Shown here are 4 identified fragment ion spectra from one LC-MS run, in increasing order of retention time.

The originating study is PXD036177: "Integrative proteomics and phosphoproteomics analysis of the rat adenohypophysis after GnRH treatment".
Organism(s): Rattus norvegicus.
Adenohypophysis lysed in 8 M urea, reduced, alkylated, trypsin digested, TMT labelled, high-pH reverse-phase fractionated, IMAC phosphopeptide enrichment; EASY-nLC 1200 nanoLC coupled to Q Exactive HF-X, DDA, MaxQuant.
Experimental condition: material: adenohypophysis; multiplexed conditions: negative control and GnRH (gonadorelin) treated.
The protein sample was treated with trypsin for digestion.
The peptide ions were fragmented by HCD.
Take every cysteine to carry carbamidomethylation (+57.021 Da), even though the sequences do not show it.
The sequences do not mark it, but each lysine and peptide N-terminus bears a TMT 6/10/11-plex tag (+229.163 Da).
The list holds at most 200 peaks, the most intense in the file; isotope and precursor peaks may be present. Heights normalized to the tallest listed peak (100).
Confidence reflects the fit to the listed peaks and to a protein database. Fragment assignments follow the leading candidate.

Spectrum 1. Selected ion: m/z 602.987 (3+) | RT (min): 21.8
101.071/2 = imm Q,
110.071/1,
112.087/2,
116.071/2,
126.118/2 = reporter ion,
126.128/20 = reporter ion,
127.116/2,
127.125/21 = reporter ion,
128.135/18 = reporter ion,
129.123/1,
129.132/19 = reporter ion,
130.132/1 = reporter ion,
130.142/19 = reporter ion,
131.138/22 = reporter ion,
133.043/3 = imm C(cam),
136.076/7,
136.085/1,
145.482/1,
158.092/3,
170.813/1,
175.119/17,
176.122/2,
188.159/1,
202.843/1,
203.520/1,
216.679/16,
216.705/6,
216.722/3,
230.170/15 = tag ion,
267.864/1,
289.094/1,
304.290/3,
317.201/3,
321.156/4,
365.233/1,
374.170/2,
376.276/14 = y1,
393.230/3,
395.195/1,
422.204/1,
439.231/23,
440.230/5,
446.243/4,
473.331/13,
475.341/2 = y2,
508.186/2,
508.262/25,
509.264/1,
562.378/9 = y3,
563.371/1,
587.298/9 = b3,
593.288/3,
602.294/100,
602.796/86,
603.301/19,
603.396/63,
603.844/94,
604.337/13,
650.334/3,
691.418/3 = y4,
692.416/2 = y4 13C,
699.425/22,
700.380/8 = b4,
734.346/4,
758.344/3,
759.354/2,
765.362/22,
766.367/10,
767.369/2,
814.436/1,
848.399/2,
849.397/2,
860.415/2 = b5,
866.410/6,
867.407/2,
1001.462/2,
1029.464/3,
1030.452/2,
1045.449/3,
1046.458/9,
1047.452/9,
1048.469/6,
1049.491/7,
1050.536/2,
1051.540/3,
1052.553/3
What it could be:
#1 NQDLCQQESVK, probability 90%
Source protein: Protein disulfide-isomerase A5 (Pdia5, Q5I0H9) | Location: 459-469 | Protein's organism: Rattus norvegicus | Order not fixed by the main ion series: N1-D3
Likely co-fragmented peptide: SEGFDTYR, 2+, precursor 602.30. Ions: 175.119 y1, 439.231 y3, 446.243 b2, 650.334 b4, 758.344 y6, 765.362 b5, 866.410 b6

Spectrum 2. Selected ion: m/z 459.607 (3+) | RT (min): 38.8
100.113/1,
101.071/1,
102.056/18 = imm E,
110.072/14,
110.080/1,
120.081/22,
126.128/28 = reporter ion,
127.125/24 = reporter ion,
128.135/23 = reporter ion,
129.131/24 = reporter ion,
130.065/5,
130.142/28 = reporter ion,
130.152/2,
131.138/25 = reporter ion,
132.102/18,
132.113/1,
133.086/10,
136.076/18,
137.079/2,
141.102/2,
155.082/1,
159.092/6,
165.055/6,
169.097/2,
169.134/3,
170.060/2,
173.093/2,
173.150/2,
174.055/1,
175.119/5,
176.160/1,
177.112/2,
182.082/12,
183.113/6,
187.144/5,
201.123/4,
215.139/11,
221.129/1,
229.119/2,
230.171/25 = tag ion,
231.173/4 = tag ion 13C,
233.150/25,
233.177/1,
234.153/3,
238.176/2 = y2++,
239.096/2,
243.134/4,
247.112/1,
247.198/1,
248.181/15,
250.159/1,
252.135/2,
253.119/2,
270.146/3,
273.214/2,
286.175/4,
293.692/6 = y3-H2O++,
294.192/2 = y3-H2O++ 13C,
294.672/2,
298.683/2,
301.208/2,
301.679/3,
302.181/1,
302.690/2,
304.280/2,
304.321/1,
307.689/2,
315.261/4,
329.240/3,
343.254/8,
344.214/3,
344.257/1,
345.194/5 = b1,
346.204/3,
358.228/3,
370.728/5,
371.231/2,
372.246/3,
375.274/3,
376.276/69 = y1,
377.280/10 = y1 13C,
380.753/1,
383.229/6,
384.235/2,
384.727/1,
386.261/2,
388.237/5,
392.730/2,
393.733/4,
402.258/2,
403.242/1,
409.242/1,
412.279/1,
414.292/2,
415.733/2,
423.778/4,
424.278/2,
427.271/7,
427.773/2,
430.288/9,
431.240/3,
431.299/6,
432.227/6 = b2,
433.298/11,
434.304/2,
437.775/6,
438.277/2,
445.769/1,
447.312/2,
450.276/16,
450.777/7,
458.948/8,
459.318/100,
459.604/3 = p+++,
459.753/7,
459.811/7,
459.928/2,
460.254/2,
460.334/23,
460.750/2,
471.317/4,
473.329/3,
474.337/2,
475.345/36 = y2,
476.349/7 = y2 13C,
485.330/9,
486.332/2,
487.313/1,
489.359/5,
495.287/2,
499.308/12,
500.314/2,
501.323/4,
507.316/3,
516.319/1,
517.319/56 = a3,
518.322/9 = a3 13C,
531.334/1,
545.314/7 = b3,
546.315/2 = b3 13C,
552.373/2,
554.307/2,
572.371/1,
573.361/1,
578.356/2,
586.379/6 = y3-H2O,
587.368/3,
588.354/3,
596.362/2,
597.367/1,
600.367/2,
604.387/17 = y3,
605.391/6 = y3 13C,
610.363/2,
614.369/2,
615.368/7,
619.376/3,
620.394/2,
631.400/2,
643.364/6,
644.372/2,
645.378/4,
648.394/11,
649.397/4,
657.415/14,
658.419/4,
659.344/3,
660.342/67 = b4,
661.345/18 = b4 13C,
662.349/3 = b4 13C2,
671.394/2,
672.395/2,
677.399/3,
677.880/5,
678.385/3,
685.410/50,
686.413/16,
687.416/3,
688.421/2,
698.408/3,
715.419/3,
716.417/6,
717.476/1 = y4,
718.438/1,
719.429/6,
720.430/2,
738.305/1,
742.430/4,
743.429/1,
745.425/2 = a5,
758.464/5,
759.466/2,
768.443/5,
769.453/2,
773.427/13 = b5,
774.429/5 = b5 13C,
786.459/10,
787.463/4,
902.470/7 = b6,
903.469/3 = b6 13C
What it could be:
#1 DSLDIEVK, probability 99%
Source protein: Endophilin-A2 (Sh3gl1, O35964) | Location: 129-136 | Protein's organism: Rattus norvegicus | Order not fixed by the main ion series: none

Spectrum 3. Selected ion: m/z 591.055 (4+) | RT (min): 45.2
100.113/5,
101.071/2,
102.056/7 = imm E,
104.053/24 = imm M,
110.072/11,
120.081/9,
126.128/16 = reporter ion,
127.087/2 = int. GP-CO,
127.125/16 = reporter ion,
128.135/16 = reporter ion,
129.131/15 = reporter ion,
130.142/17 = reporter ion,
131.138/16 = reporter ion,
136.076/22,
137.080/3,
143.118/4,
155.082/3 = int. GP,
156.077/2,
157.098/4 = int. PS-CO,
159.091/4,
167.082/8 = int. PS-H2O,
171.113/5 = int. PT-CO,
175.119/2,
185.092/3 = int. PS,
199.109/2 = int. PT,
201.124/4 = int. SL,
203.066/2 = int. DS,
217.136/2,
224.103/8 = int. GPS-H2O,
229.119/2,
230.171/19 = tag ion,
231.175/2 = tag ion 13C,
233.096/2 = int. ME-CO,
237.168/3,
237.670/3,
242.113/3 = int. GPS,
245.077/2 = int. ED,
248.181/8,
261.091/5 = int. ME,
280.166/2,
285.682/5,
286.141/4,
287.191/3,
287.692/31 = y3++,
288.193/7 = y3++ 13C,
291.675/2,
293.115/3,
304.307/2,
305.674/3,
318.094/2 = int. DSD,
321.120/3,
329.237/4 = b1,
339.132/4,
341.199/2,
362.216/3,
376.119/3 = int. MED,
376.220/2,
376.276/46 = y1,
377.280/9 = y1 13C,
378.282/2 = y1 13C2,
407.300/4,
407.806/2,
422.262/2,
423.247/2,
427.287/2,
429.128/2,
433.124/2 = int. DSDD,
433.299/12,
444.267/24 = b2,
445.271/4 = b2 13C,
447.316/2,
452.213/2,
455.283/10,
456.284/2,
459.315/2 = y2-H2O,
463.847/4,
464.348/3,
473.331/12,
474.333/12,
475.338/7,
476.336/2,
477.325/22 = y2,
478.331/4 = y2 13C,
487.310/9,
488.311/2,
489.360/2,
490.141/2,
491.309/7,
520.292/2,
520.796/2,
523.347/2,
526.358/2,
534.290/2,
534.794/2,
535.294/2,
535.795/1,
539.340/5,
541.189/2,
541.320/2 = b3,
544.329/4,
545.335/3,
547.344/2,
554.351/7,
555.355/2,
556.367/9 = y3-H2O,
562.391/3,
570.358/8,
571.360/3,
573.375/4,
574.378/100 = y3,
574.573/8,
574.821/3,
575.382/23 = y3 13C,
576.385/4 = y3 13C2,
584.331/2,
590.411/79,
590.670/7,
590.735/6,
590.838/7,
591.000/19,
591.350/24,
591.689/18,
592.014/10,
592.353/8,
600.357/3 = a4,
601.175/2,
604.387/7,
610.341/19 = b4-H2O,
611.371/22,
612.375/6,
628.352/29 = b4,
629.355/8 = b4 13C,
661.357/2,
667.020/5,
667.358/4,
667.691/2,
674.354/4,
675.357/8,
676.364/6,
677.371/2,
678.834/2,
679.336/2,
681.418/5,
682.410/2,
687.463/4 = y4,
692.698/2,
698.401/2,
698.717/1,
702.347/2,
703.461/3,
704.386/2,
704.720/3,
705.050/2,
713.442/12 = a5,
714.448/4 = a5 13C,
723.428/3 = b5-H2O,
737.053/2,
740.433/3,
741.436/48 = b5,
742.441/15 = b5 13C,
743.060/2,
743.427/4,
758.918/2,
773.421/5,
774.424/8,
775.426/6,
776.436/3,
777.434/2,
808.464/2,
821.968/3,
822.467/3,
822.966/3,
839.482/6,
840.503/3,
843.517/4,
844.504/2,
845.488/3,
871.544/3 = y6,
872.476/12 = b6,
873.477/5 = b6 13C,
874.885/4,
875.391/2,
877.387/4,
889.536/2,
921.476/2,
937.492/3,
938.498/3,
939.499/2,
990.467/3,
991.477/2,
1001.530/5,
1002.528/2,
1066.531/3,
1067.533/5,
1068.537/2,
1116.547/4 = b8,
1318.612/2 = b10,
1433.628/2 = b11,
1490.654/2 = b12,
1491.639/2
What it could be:
#1 VDPSLMEDSDDGPSLPTK, probability 99%
Source protein: Protein RER1 (Rer1, Q498C8) | Location: 87-104 | Protein's organism: Rattus norvegicus | Order not fixed by the main ion series: E7-D8, S9-D10, P13-S14

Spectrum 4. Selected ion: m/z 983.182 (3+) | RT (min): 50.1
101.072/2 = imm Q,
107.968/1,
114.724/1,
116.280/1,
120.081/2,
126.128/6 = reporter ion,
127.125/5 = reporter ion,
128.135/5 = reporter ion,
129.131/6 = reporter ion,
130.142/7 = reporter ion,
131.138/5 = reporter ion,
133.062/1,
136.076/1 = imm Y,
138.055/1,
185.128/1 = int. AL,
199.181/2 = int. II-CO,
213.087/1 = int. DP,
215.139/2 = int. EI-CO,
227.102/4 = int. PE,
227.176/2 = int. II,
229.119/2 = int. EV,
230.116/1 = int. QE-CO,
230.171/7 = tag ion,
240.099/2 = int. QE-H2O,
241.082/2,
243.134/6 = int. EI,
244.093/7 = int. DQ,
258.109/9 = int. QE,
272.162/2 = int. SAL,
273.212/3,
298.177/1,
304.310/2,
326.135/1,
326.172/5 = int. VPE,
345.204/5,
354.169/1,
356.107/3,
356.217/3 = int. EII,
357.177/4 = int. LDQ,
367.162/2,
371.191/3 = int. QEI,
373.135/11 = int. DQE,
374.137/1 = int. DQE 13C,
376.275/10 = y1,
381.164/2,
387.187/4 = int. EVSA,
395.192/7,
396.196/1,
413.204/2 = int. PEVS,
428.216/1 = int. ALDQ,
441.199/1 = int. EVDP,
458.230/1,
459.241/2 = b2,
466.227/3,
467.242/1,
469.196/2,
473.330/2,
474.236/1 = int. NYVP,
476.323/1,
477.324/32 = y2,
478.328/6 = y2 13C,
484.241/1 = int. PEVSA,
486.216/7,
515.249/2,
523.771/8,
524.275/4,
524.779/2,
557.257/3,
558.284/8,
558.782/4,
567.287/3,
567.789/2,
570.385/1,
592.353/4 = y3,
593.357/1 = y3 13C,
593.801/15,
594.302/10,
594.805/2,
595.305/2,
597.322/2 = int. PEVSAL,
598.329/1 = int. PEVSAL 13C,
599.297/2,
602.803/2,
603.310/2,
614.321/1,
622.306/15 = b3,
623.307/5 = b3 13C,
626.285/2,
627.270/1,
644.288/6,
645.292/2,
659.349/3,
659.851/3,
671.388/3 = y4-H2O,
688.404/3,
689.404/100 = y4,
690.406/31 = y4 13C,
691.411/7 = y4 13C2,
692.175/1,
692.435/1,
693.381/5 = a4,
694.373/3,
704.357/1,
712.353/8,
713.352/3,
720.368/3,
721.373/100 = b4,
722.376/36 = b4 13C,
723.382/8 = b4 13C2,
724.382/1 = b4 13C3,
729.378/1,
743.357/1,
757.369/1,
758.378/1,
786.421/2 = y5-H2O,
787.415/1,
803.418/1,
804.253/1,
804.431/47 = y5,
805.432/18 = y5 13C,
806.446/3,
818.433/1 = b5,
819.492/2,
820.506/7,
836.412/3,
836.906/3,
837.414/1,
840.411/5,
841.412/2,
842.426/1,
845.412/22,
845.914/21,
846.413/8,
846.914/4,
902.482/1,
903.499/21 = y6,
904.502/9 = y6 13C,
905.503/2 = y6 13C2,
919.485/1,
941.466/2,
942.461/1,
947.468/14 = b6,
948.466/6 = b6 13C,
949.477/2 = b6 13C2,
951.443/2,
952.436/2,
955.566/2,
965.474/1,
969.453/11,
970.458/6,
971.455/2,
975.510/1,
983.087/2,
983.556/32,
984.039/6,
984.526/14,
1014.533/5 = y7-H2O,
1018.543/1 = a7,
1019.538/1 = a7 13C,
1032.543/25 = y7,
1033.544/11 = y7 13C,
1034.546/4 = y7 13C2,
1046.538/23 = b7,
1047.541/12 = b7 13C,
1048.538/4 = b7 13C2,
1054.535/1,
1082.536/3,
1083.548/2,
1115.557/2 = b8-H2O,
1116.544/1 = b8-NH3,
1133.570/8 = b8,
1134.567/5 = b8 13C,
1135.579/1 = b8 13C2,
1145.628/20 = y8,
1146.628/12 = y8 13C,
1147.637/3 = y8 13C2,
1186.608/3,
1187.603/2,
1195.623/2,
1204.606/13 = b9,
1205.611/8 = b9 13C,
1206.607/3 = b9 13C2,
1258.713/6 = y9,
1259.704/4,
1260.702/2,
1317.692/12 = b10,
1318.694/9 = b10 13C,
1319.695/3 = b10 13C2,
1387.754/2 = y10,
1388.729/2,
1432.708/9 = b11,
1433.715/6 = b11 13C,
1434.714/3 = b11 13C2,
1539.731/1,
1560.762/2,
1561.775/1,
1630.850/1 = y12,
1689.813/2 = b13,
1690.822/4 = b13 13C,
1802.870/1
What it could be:
#1 DNYVPEVSALDQEIIEVDPDTK, probability 99%
Order not fixed by the main ion series: D1-N2